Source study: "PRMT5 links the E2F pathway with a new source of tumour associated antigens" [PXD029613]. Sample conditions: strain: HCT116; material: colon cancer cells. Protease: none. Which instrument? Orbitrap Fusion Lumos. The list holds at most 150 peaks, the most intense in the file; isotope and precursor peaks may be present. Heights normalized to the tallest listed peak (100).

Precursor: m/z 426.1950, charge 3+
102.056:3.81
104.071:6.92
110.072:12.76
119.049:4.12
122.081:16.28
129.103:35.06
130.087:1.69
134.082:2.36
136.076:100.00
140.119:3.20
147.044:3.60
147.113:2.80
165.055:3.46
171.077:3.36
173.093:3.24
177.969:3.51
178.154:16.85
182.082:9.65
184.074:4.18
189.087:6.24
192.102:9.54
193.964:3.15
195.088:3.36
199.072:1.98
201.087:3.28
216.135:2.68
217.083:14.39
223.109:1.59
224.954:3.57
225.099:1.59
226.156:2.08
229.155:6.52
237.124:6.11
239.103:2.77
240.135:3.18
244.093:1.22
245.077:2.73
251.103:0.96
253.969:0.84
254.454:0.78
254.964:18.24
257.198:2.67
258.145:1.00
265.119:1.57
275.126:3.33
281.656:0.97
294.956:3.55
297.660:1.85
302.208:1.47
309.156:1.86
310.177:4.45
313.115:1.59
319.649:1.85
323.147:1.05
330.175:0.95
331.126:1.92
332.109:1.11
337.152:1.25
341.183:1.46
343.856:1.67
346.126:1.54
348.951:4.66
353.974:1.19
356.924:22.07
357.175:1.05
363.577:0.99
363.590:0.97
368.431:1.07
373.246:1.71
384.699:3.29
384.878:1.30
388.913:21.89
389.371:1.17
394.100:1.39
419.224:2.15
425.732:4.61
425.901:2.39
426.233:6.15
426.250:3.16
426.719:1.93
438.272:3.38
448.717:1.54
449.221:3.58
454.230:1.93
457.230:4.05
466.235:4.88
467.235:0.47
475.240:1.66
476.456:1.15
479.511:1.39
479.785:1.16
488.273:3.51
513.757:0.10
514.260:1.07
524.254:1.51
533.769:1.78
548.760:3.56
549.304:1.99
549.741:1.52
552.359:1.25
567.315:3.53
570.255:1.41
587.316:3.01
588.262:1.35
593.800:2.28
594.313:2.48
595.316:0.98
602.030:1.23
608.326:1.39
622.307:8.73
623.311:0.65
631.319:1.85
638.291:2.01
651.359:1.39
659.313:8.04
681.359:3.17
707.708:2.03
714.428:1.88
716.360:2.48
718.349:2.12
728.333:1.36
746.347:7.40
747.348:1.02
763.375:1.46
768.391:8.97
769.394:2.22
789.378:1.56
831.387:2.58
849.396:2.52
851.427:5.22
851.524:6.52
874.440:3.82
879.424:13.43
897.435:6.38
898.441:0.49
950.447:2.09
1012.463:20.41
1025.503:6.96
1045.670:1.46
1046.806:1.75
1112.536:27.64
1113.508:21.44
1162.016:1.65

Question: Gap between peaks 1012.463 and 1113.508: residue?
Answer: Measured gap 101.045 versus residue mass 101.048: a match to threonine (T).

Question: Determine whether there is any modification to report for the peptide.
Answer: The answer is no.

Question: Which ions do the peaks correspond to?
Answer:
182.082 y1 +Y
310.177 y2 +K
438.272 y3 +K
567.315 y4 +E
681.359 y5 +N
341.183 y5 2+
768.391 y6 +S
384.699 y6 2+
897.435 y7 +E
449.221 y7 2+
1012.463 y8 +D
1113.508 y9 +T
265.119 b2 +YT
549.304 y4-H2O
879.424 y7-H2O
237.124 a2
313.115 int ESN-H2O
331.126 int ESN
332.109 int DES
346.126 int TDE
102.056 imm. E
136.076 imm. Y
769.394 y6 iso1
898.441 y7 iso1

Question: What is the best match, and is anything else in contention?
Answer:
1. YTDESNEKKY, probability 99%